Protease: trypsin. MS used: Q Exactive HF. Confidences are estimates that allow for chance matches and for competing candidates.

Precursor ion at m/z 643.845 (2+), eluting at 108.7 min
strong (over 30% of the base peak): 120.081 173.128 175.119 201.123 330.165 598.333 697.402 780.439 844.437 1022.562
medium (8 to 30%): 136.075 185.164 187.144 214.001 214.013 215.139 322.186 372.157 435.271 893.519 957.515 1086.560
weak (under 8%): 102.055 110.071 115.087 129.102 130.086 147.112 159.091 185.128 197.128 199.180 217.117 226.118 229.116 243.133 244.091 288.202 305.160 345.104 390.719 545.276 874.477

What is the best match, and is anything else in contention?
SLEIM[Oxidation]VYLFR - 99%

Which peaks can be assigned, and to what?
102.055: imm(E); 120.081: imm(F); 136.075: imm(Y); 173.128: a2; 175.119: y1; 201.123: b2; 215.139: LE-CO internal; 243.133: LE internal; 305.160: y2-NH3; 322.186: y2; 330.165: b3; 435.271: y3; 598.333: y4; 697.402: y5; 780.439: y6-CH4SO; 844.437: y6; 893.519: y7-CH4SO; 957.515: y7; 1022.562: y8-CH4SO; 1086.560: y8

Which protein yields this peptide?
Uncharacterized protein (AWC38_SpisGene4534, A0A2B4SQ90), residues 162 to 171; number of other genes with the same peptide: 2.

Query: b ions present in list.
b2 and b3.